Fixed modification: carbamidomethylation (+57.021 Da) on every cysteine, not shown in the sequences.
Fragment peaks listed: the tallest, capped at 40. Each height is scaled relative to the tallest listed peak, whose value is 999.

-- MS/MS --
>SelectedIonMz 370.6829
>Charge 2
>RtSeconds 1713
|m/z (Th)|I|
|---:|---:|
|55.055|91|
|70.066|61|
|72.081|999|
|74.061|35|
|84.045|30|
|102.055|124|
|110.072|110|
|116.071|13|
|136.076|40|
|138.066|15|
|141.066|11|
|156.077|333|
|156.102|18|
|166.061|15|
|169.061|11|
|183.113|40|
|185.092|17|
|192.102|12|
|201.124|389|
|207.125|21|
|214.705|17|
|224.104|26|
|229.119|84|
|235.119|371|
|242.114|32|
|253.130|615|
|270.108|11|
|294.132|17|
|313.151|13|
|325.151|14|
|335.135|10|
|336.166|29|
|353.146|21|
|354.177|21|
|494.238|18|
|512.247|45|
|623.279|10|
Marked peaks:
70.066,imm. P
72.081,imm. V
74.061,imm. T
84.045,imm. E-H2O
102.055,imm. E
110.072,imm. H
138.066,y1-H2O
156.077,y1
201.124,a2
229.119,b2
235.119,y2-H2O
253.130,y2
336.166,y3-H2O
354.177,y3
494.238,y5-H2O
512.247,y5
623.279,y6-H2O
First choice: VEGTTPH - highly likely
Molecular formula: C31H49N9O12 | Calculated monoisotopic mass: 739.3501 Da | Precursor mass error: +1.6 ppm | Matched intensity: 88% | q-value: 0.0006 | Specificity: one end was not made by the enzyme

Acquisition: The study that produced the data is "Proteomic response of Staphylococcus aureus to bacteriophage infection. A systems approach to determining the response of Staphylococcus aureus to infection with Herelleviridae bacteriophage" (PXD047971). This one is from Staphylococcus aureus. Sample details: strain: SA191REV (sequence type 239); material: cells; medium: LB. Proteins were cut into peptides with trypsin. The measurements were made on Q Exactive HF.